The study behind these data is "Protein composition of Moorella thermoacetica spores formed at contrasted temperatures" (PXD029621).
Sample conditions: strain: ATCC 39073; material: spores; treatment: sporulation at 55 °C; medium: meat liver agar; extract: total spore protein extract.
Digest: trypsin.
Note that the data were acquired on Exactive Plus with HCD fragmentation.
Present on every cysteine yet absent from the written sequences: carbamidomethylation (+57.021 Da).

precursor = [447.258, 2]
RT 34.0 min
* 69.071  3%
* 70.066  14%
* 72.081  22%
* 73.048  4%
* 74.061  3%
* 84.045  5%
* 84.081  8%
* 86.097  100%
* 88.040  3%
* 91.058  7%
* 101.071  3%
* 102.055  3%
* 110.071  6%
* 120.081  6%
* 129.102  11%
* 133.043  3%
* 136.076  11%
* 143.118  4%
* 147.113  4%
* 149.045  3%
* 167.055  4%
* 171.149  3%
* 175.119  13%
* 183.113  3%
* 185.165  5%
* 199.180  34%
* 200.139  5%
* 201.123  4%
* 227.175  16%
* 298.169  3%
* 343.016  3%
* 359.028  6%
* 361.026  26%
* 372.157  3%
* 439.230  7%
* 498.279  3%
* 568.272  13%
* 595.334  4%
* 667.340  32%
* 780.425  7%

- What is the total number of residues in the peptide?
  Number of residues: 7.

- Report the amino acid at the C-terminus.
  Residue: arginine (R).

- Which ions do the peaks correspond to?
  175.119 y1 +R | 439.230 y3 +TY | 568.272 y4 +E | 667.340 y5 +V | 780.425 y6 +L | 227.175 b2 +IL | 199.180 a2 | 72.081 imm(V) | 74.061 imm(T) | 84.045 imm(E-H2O) | 86.097 imm(L/I) | 102.055 imm(E) | 136.076 imm(Y)

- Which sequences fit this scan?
  ILVETYR (confidence 99%)